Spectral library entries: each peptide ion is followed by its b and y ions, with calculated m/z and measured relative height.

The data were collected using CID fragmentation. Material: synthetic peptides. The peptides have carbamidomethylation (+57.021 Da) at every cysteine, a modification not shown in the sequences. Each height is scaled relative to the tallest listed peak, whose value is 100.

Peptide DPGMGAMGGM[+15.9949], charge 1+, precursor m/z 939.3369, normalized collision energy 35
280.096 3 y3
401.149 1 b4
411.137 24 y4
458.170 3 b5
482.174 8 y5
529.208 31 b6
539.195 34 y6
660.248 100 b7
670.236 13 y7
717.269 51 b8
727.257 82 y8
774.291 94 b9
824.310 26 y9

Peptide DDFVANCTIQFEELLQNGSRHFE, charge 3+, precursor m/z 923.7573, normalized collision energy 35
295.129 1 y2
338.164 1 y5++
366.675 1 y6++
378.130 13 b3
423.696 1 y7++
432.188 1 y3
477.198 9 b4
487.726 1 y8++
544.268 1 y9++
548.235 6 b5
588.289 1 y4
600.810 1 y10++
662.278 2 b6
665.331 1 y11++
675.321 1 y5
729.852 1 y12++
732.342 1 y6
803.386 4 y13++
822.309 2 b7
846.385 1 y7
867.416 7 y14++
923.958 1 y15++
974.444 24 y8
974.482 24 y16++
1036.440 1 b9
1054.497 39 y17++
1087.528 1 y9
1111.518 100 y18++
1147.037 92 y19++
1164.499 1 b10
1169.542 1 b20++
1196.571 41 y20++
1200.612 1 y10
1238.072 1 b21++
1270.105 1 y21++
1311.567 1 b11
1311.606 1 b22++
1327.619 1 y22++
1329.655 1 y11
1440.610 1 b12
1458.697 1 y12
1569.653 1 b13
1605.766 1 y13
1682.737 1 b14
1733.824 1 y14
1795.821 1 b15
1846.908 1 y15

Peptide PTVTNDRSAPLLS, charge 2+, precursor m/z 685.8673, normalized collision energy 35
199.108 1 b2
219.134 1 y2
298.176 1 b3
332.218 1 y3
372.224 1 y7++
392.701 1 b7++
399.224 1 b4
429.271 17 y4
436.217 1 b8++
471.736 2 b9++
486.759 1 y9++
500.308 1 y5
513.267 1 b5
520.262 8 b10++
537.283 1 y10++
576.804 63 b11++
586.817 1 y11++
587.340 1 y6
628.294 3 b6
633.346 100 b12++
637.341 1 y12++
743.441 3 y7
784.395 3 b7
858.468 3 y8
871.427 2 b8
942.464 42 b9
972.511 4 y9
1039.517 1 b10
1073.559 6 y10
1152.601 7 b11
1172.627 5 y11
1265.685 1 b12
1273.675 1 y12

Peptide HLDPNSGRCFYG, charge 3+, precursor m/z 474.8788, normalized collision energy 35
232.119 1 b4++
239.103 17 y2
251.150 2 b2
289.140 7 b5++
332.656 6 b6++
361.167 7 b7++
366.177 16 b3
380.166 11 y6++
386.171 9 y3
439.217 21 b8++
463.230 60 b4
480.703 1 y8++
519.233 5 b9++
529.230 17 y9++
546.202 9 y4
577.273 6 b5
586.743 2 y10++
592.767 100 b10++
643.285 1 y11++
664.305 78 b6
674.299 76 b11++
702.303 1 y5
721.326 3 b7
759.324 4 y6
846.356 4 y7
877.427 1 b8
960.399 1 y8
1057.452 1 y9

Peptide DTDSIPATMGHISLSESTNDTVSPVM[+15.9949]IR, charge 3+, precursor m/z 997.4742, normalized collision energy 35
288.203 1 y2
316.183 1 y5++
332.109 1 b3
409.234 1 y7++
419.141 2 b4
435.238 4 y3
459.758 1 y8++
517.271 1 y9++
532.225 6 b5
534.307 1 y4
574.292 1 y10++
620.287 1 b12++
629.278 1 b6
631.360 32 y5
668.332 2 y12++
700.315 1 b7
718.392 76 y6
720.345 10 b14++
732.854 1 y13++
776.370 4 y14++
801.362 1 b8
817.460 17 y7
828.383 3 b16++
832.912 1 y15++
871.899 3 b17++
876.428 1 y16++
918.508 11 y8
922.423 3 b18++
932.403 2 b9
979.444 24 b19++
989.424 2 b10
1001.499 1 y18++
1033.535 7 y9
1036.958 6 b20++
1087.481 15 b21++
1095.530 1 y20++
1126.483 2 b11
1137.016 53 b22++
1146.054 1 y21++
1147.578 7 y10
1181.573 15 y22++
1229.058 1 b24++
1230.099 100 y23++
1239.567 2 b12
1248.625 3 y11
1278.592 10 b25++
1286.641 3 y24++
1326.599 2 b13
1330.157 1 y25++
1335.657 4 y12
1352.110 5 b26++
1387.670 1 y26++
1408.652 6 b27++
1439.683 5 b14
1464.700 1 y13
1526.716 1 b15
1551.732 1 y14
1655.758 3 b16
1742.790 2 b17
1843.838 1 b18

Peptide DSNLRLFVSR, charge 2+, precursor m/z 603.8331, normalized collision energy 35
175.119 1 y1
203.066 1 b2
262.151 2 y2
311.190 1 y5++
317.109 1 b3
350.193 1 b6++
361.219 2 y3
389.240 1 y6++
430.193 1 b4
445.782 2 y7++
473.261 1 b8++
502.804 2 y8++
508.288 6 y4
516.777 1 b9++
546.320 100 y9++
586.294 6 b5
621.372 8 y5
699.378 1 b6
777.473 1 y6
846.447 3 b7
890.557 1 y7
945.515 4 b8
1004.600 1 y8
1032.547 4 b9
1091.632 1 y9

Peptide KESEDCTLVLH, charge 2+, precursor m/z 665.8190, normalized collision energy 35
258.145 3 b2
269.161 23 y2
291.684 1 y5++
295.127 1 b5++
345.177 1 b3
368.229 9 y3
375.142 1 b6++
429.213 1 y7++
474.219 4 b4
481.313 4 y4
482.208 2 b8++
531.742 2 b9++
537.250 1 y9++
582.361 4 y5
588.284 1 b10++
589.246 20 b5
742.392 27 y6
749.277 3 b6
850.325 4 b7
857.419 24 y7
963.409 18 b8
986.461 5 y8
1062.477 57 b9
1073.493 32 y9
1175.561 100 b10
1202.536 25 y10

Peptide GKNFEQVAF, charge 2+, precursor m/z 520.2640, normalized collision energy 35
166.086 35 y1
186.124 5 b2
224.121 1 b4++
237.123 23 y2
300.167 1 b3
336.192 7 y3
402.206 5 b7++
437.725 100 b8++
447.235 9 b4
464.250 14 y4
491.753 2 y8++
576.278 15 b5
593.293 3 y5
704.336 14 b6
740.361 1 y6
803.405 47 b7
854.404 4 y7
874.442 96 b8

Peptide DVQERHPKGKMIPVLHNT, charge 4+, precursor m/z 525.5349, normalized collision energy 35
186.087 1 y3++
215.103 1 b2
234.108 3 y2
255.793 1 b6+++
288.144 1 b7+++
292.164 1 y5++
314.656 1 b5++
340.690 44 y6++
343.161 1 b3
349.849 1 b9+++
351.536 1 y9+++
370.543 1 y10+++
371.167 2 y3
383.186 4 b6++
392.548 1 b10+++
397.232 2 y7++
413.241 1 y11+++
436.228 7 b11+++
445.592 8 y12+++
472.204 4 b4
484.251 8 y4
491.278 3 y13+++
495.759 36 b8++
506.273 19 b13+++
539.296 9 b14+++
543.312 8 y14+++
555.310 1 y10++
576.991 2 b15+++
583.320 5 y5
586.326 2 y15+++
588.318 8 b10++
619.358 2 y11++
622.677 31 b16+++
628.305 3 b5
629.012 4 y16+++
653.838 11 b11++
660.691 3 b17+++
667.884 3 y12++
680.373 39 y6
710.380 100 b12++
736.414 1 y13++
758.906 1 b13++
765.364 11 b6
793.457 1 y7
808.440 1 b14++
814.464 1 y14++
862.417 1 b7
864.983 1 b15++
878.986 1 y15++
924.497 1 y8
933.512 1 b16++
990.512 1 b8
990.533 1 b17++
1047.533 1 b9
1052.592 1 y9
1109.614 1 y10
1237.708 1 y11

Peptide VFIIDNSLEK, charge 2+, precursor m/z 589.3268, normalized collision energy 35
247.144 39 b2
276.155 2 y2
353.174 1 y6++
360.228 26 b3
389.239 1 y3
409.716 1 y7++
466.258 17 y8++
473.312 11 b4
476.271 4 y4
539.793 8 y9++
702.382 1 b6
705.341 44 y6
789.414 1 b7
818.425 78 y7
902.498 1 b8
931.509 100 y8
1031.541 4 b9
1078.578 3 y9